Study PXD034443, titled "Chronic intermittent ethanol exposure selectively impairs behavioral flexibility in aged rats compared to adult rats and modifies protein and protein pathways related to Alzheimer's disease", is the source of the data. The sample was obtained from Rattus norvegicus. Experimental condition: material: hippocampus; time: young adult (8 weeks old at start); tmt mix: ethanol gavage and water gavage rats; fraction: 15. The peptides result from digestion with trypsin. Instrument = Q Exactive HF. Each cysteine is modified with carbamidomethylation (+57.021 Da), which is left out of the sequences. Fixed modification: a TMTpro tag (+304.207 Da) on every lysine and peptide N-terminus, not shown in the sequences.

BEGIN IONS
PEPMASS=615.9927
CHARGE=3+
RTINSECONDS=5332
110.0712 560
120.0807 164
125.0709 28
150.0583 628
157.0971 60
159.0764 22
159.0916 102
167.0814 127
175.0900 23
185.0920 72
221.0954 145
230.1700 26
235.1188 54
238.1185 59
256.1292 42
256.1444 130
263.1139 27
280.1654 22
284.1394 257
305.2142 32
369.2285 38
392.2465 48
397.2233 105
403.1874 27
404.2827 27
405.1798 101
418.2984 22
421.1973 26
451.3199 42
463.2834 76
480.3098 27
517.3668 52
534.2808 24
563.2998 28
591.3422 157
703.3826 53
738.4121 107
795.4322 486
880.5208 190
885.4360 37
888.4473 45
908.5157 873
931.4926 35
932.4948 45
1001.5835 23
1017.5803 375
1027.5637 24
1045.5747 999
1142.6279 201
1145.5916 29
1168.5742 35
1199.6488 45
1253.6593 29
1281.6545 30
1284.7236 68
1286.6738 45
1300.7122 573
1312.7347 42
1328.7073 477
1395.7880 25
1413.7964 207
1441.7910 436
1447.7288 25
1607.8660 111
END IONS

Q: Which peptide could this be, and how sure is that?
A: SAQFGLHPWLPSAM (confident)

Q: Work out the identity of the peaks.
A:
1045.5747: b7
908.5157: b6
150.0583: y1
1300.7122: a9
110.0712: imm H
795.4322: b5
1328.7073: b9
1441.7910: b10
1017.5803: a7
284.1394: internal PW
1413.7964: a10
1142.6279: b8
880.5208: a6
120.0807: imm F
591.3422: b3
221.0954: y2
256.1444: internal PW-CO
167.0814: internal PS-H2O
1607.8660: b12-H2O
738.4121: b4
397.2233: internal PWL
159.0916: imm W
405.1798: y4
463.2834: b2
185.0920: internal PS
157.0971: internal PS-CO
238.1185: internal PSA-H2O
235.1188: internal HP
392.2465: b1
256.1292: internal PSA
305.2142: tag ion
563.2998: b8-NH3++
421.1973: internal HPW
534.2808: internal LHPW
1027.5637: b7-H2O
159.0764: internal SA

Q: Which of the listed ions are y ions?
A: y1, y2 and y4.

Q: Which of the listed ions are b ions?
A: b1, b2, b3, b4, b5, b6, b7, b8, b9 and b10.